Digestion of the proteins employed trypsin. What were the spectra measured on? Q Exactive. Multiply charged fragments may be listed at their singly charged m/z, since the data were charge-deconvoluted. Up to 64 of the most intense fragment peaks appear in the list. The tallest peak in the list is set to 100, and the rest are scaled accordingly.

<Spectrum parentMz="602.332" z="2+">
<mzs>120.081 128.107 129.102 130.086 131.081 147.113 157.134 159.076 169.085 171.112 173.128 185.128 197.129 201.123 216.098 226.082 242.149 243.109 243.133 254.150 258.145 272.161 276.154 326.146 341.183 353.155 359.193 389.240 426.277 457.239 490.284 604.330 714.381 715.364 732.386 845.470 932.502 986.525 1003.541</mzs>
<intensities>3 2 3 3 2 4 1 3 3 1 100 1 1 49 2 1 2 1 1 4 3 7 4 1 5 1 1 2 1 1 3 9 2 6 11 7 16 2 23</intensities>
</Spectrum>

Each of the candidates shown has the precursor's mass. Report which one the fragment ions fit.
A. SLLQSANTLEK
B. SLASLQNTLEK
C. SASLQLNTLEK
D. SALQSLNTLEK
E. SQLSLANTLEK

SLASLQNTLEK (B). Matching b and y ions: 8 for A, 13 for B, 9 for C, 9 for D and 7 for E.

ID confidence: almost certain, 99%
Annotation:
mz,ion
147.113,y1 +K
276.154,y2 +E
389.240,y3 +L
490.284,y4 +T
604.330,y5 +N
732.386,y6 +Q
845.470,y7 +L
932.502,y8 +S
1003.541,y9 +A
201.123,b2 +SL
272.161,b3 +A
359.193,b4 +S
714.381,b7 +LQN
129.102,y1-H2O
130.086,y1-NH3
258.145,y2-H2O
715.364,y6-NH3
986.525,y9-NH3
254.150,b3-H2O
341.183,b4-H2O
173.128,a2
131.081,internal-AS-CO
157.134,internal-LA-CO
159.076,internal-AS
185.128,internal-LA
216.098,internal-NT
242.149,internal-LQ
243.109,internal-QN
243.133,internal-LE
457.239,internal-LQNT